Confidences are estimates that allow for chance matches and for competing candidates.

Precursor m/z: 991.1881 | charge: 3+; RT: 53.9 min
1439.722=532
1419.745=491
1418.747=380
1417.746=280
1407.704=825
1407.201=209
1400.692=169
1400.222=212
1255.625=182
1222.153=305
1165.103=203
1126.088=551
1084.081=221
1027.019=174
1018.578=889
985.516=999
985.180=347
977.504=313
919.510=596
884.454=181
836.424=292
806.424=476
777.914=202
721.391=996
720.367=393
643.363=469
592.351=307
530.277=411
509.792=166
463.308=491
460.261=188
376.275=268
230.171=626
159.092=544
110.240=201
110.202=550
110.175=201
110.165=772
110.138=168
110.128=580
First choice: [+229.1629]-GNEIYLVWSQLPSLQGVDEESK[+229.1629] and a sodium ion in place of a proton (+21.982 Da), position not fixed by the fragments [0.90]
Fragment assignments:
1439.722=532 (y11)
1419.745=491 (b10)
1418.747=380 (unassigned)
1417.746=280 (unassigned)
1407.704=825 (unassigned)
1407.201=209 (unassigned)
1400.692=169 (unassigned)
1400.222=212 (unassigned)
1255.625=182 (y9)
1222.153=305 (unassigned)
1165.103=203 (y18^2)
1126.088=551 (unassigned)
1084.081=221 (unassigned)
1027.019=174 (y16^2)
1018.578=889 (b7)
985.516=999 (precursor-NH3^3)
985.180=347 (precursor-H2O^3)
977.504=313 (y15^2)
919.510=596 (b6)
884.454=181 (y14^2)
836.424=292 (unassigned)
806.424=476 (b5)
777.914=202 (unassigned)
721.391=996 (y4)
720.367=393 (y11^2)
643.363=469 (b4)
592.351=307 (y3)
530.277=411 (b3)
509.792=166 (unassigned)
463.308=491 (y2)
460.261=188 (unassigned)
376.275=268 (y1)
230.171=626 (whole tag)
159.092=544 (W immonium)
110.240=201 (unassigned)
110.202=550 (unassigned)
110.175=201 (unassigned)
110.165=772 (unassigned)
110.138=168 (unassigned)
110.128=580 (unassigned)

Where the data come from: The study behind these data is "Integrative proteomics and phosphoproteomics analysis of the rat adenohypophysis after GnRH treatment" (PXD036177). The sample was obtained from Rattus norvegicus. Conditions of this sample: material: adenohypophysis; multiplexed conditions: negative control and GnRH (gonadorelin) treated. Enzyme used for proteolysis: trypsin. Instrument used: Q Exactive HF. Fragmentation used: HCD.